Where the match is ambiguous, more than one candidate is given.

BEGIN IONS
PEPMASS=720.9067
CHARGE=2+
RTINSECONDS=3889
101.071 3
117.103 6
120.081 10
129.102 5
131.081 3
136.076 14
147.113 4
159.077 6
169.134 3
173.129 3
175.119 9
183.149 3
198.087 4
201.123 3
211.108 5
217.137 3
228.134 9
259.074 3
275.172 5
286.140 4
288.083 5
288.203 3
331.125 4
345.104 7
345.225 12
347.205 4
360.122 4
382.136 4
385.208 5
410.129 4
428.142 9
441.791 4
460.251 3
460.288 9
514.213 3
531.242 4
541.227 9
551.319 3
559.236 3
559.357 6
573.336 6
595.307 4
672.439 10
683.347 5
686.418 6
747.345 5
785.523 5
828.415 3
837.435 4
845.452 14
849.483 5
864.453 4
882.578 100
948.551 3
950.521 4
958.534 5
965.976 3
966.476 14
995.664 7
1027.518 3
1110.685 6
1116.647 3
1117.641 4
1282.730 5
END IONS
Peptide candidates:
#1 GTGDDLPILVLTAR: very strong
Modifications: none; Molecular formula: C63H109N17O21; Monoisotopic mass: 1439.7984 Da; Precursor error: +0.3 ppm; Bond coverage: 10 of 13; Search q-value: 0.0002; Observed mass: 1439.799 Da
Interpreted peaks: 175.12 is y1; 347.21 is y3; 460.29 is y4; 559.36 is y5; 672.44 is y6; 785.52 is y7; 882.58 is y8; 441.79 is y8++; 995.66 is y9; 1110.69 is y10; 1282.73 is y12; 159.08 is b2; 331.13 is b4; 559.24 is b6; 198.09 is b3-H2O; 428.14 is b5-H2O; 541.23 is b6-H2O; 864.45 is b9-H2O; 131.08 is a2; 531.24 is a6; 288.08 is internal-GDD

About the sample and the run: Organisms in this study: Homo sapiens and Mycobacterium tuberculosis H37Rv. Conditions of this sample: material: exhaled breath condensate; extract: total protein, trypsin digest. The proteins were cleaved with trypsin. The instrument was Q Exactive HF-X.